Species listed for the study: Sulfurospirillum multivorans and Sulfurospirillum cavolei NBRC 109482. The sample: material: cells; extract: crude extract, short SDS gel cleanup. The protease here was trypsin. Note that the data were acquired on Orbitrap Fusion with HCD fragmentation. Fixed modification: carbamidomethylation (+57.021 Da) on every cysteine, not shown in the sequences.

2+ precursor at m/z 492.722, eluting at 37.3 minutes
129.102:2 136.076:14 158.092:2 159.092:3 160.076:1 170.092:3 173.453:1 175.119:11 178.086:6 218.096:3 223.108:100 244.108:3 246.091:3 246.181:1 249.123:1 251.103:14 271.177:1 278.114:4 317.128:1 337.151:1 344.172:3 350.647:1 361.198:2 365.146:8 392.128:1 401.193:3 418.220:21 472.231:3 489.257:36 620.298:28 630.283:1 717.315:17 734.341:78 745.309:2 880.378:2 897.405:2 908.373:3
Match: SYNMAGWR, near certain
Modifications: none; Chemical formula: C43H61N13O12S; Calculated mass: 983.4283 Da; Bonds covered: 7 of 7; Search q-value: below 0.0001; Protein match: Aspartate aminotransferase (SMUL_0229, A0AA86AIW2); Location: 249-256; Neutral mass: 983.429 Da
What each peak is:
175.119,y1
361.198,y2
418.220,y3
489.257,y4
620.298,y5
734.341,y6
897.405,y7
251.103,b2
365.146,b3
158.092,y1-NH3
344.172,y2-NH3
401.193,y3-NH3
472.231,y4-NH3
717.315,y6-NH3
880.378,y7-NH3
223.108,a2
337.151,a3
218.096,int(NM-CO)
244.108,int(GW)
246.091,int(NM)
278.114,int(YN)
317.128,int(NMA)
136.076,Y immonium
159.092,W immonium